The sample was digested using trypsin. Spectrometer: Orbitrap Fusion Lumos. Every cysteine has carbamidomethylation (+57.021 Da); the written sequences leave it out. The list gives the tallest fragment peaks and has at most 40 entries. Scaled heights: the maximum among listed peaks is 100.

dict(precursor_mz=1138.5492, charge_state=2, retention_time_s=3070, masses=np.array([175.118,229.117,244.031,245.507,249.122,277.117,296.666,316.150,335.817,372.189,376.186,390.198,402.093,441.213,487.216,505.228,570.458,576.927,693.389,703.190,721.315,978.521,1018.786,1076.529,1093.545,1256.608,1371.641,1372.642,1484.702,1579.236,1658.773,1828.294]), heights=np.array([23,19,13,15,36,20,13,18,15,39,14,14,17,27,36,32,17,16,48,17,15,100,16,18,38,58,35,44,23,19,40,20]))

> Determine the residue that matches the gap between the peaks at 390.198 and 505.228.
The peaks are 115.030 apart, matching aspartate (D) with residue mass 115.027.

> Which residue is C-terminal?
The residue is arginine (R).

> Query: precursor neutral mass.
With 1.00728 as the proton mass, (m/z − 1.00728) × 2 = 2275.084 Da.

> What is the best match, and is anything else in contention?
1. EFLDISSIDYN[+0.9840]GLDELIYR (confident)

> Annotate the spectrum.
{"175.118": "y1", "693.389": "y5", "978.521": "y8", "1093.545": "y9", "1256.608": "y10", "1371.641": "y11", "1484.702": "y12", "1658.773": "y14", "277.117": "b2", "390.198": "b3", "505.228": "b4", "1076.529": "y9-NH3", "372.189": "b3-H2O", "487.216": "b4-H2O", "249.122": "a2", "229.117": "internal LD", "316.150": "internal DIS", "376.186": "internal FLD", "1372.642": "y11 13C"}

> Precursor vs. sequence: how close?
Error in ppm: -2.5 (calculated m/z 1138.5521).

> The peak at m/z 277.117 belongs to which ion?
m/z 277.117, ion b2, the first 2 residues (EF), charge 1+.

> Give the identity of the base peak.
You are looking at y8 at m/z 978.521, which corresponds to the last 8 residues (GLDELIYR), charge 1+.

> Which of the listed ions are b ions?
b2, b3 and b4.